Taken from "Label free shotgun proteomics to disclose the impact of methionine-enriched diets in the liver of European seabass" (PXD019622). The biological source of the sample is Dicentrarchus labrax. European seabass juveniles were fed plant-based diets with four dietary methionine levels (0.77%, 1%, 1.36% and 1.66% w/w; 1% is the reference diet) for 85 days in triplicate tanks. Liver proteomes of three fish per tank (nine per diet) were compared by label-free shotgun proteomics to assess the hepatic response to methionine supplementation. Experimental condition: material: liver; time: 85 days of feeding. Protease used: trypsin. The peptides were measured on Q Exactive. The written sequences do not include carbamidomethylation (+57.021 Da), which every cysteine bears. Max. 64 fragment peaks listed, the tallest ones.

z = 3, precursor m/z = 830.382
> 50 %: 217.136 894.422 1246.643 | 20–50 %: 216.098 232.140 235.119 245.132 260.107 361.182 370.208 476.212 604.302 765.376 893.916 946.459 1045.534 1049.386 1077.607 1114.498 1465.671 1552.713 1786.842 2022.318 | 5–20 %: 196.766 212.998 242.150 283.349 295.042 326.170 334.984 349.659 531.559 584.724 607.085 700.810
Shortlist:
#1 IMQNTDPHSQEYVDNLKDEGR (high, 99%)
Calculated monoisotopic mass: 2488.1289 Da | Share of listed intensity explained: 59% | Backbone bonds with an ion: 10 of 20 | Source protein: Eukaryotic translation initiation factor 3 subunit C (EIF3C, E6ZH39) | Residues: 459-479 | Taxon: Dicentrarchus labrax | Residues whose order the peaks leave open: I1-M2, Q3-D6, P7-H8, Q10-Y12, D14-L16, G20-R21
Peak identities: 232.140: y2+; 361.182: y3+; 476.212: y4+; 604.302: y5+; 946.459: y8+; 1045.534: y9+; 1465.671: y12+; 1552.713: y13+; 1786.842: y15+; 893.916: y15++; 245.132: b2+; 1114.498: y19-NH3++; 217.136: a2+; 216.098: int. NT; 235.119: int. PH; 260.107: int. MQ; 894.422: y15++ isotope